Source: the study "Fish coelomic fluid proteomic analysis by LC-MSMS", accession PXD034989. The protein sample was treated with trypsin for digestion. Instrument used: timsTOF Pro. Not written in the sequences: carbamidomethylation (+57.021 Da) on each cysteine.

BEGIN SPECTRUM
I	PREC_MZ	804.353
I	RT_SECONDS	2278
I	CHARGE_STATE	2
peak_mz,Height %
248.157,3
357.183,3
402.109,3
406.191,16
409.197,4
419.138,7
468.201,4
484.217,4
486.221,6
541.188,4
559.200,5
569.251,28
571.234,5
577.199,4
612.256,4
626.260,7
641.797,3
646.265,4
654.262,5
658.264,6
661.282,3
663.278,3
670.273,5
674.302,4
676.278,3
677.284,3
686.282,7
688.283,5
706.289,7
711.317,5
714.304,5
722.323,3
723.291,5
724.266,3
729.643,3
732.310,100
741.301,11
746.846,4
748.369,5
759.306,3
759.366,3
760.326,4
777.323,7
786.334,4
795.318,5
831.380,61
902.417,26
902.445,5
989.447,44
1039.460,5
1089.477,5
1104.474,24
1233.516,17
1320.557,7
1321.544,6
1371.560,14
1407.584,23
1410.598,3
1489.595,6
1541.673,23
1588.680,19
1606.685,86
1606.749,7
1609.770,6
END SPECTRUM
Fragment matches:
406.191	y3
419.138	int. SSED
486.221	b5-H2O
569.251	y4
688.283	b7-H2O
706.289	b7
732.310	y5
759.306	b8-H2O
777.323	b8
831.380	y6
902.417	y7
989.447	y8
1039.460	b10
1104.474	y9
1233.516	y10
1320.557	y11
1407.584	y12
Call: SLSSEDSAVYYCAR - 99%
Modified residues: only the fixed ones
Chemical formula: C67H102N18O26S
Calculated monoisotopic mass: 1606.6933 Da
Explained intensity: 54%
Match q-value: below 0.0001
Residues whose order the peaks leave open: S1-L2, C12-R14